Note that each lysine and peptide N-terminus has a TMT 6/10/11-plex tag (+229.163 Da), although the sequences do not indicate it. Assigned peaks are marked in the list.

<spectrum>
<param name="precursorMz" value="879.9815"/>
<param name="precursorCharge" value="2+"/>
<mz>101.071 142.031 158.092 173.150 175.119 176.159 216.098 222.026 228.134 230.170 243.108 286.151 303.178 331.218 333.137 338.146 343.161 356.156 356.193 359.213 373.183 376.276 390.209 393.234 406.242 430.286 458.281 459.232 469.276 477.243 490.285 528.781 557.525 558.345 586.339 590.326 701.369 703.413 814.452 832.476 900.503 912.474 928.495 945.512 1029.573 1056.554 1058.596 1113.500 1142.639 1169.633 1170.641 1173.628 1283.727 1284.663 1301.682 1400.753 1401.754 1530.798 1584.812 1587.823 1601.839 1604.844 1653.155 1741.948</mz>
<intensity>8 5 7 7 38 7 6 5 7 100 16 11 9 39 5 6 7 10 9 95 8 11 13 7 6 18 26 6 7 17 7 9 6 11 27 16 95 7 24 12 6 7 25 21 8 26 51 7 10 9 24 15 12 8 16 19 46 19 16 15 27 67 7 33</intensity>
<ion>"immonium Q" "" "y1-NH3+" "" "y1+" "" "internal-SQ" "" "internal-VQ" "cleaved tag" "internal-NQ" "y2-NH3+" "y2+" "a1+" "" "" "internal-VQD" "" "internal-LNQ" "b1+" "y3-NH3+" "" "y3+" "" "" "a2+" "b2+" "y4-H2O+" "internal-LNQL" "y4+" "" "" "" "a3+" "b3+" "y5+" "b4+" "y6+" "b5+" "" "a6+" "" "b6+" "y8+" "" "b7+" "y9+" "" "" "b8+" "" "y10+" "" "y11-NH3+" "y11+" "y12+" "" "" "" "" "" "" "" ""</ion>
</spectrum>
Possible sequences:
1) EVQDLNQLLSSQR (firm)
Error: +0.6 ppm; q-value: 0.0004; Protein's organism: Canis lupus; Order not shown by the fragments: none

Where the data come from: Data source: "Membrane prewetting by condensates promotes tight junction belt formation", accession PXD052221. The sample was obtained from Canis lupus familiaris. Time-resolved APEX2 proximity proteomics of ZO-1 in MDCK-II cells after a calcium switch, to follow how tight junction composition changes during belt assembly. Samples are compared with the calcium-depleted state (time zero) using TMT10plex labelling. Sample conditions: strain: MDCK-II. Enzyme used for proteolysis: trypsin. These spectra were measured on Orbitrap Fusion Lumos.